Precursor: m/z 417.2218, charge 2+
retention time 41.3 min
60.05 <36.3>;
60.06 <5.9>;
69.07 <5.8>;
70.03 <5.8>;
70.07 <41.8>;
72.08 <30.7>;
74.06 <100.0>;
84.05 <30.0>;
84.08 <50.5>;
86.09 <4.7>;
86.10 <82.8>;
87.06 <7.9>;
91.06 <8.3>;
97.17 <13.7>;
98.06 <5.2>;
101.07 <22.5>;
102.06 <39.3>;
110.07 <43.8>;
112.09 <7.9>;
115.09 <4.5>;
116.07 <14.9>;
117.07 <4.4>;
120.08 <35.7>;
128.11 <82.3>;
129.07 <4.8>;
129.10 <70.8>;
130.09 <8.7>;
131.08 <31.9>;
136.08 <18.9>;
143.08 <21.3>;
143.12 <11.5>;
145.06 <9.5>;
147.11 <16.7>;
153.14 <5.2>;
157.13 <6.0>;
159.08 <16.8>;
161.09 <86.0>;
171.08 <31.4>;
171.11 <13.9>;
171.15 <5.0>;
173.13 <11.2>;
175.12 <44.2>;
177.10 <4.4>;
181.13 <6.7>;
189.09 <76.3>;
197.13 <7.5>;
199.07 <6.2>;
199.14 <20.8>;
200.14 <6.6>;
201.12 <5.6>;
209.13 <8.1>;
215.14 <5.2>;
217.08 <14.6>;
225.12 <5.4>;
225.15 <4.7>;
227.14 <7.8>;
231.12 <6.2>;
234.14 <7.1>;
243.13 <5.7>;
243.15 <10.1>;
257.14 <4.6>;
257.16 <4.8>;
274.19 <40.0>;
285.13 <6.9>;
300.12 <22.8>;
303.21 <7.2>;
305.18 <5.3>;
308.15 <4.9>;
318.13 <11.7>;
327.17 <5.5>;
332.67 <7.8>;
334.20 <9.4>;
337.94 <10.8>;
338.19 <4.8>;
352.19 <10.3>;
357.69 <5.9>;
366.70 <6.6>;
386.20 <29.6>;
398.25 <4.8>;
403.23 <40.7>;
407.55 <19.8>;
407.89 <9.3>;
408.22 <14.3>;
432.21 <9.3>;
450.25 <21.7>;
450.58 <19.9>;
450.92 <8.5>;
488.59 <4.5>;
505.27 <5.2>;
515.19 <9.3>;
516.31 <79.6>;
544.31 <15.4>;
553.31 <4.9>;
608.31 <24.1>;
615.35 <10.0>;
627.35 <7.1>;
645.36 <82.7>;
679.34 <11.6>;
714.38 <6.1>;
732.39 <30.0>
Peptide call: STELLDR
P(correct): 80%
Precursor neutral mass: 832.429 Da
Explained peaks:
  60.05 a1
  74.06 Imm-T
  84.05 Imm-E-H2O
  86.10 Imm-L/I
  102.06 Imm-E
  112.09 Imm-R-NH3
  161.09 a2
  171.08 b2-H2O
  175.12 y1
  189.09 b2
  300.12 b3-H2O
  318.13 b3
  386.20 y3-NH3
  403.23 y3
  408.22 p-H2O^2
  516.31 y4
  627.35 y5-H2O
  645.36 y5

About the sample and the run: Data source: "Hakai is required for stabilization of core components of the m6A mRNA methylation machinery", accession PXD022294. Source organism: Drosophila melanogaster. Sample details: strain: S2R+; material: cells; genotype: control knockdown (lacZ dsRNA). Digestion was done with trypsin. Instrument: Q Exactive Plus (fragmentation by HCD).